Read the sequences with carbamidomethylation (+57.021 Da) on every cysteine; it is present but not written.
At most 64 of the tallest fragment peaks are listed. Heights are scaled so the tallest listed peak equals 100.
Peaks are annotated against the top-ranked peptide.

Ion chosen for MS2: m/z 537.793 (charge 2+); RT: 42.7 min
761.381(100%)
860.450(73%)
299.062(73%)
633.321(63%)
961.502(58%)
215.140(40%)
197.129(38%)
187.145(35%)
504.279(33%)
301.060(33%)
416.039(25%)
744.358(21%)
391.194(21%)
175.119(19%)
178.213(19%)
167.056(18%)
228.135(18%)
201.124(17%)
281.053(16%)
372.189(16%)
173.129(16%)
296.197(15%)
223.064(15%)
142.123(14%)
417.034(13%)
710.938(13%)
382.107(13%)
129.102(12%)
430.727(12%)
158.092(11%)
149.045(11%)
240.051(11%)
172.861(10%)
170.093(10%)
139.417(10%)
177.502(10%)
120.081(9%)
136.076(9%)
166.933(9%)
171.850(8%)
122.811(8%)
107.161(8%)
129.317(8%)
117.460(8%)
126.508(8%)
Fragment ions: 175.119: y1 | 391.194: y3 | 504.279: y4 | 633.321: y5 | 761.381: y6 | 860.450: y7 | 430.727: y7²⁺ | 961.502: y8 | 215.140: b2 | 158.092: y1-NH3 | 744.358: y6-NH3 | 372.189: y6-H2O²⁺ | 197.129: b2-H2O | 296.197: b3-H2O | 187.145: a2 | 173.129: int(TV-CO) | 201.124: int(TV) | 228.135: int(VQ)
Leading candidate: ITVQEISER, probability 99%
Monoisotopic mass: 1073.5717 Da; Matched intensity: 60%; Organism: Plasmodium berghei

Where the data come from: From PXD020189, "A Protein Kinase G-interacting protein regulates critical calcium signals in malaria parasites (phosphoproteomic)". Derived from Plasmodium berghei ANKA. Experimental condition: strain: ANKA. The digesting enzyme was trypsin. Recorded on Orbitrap Fusion Lumos.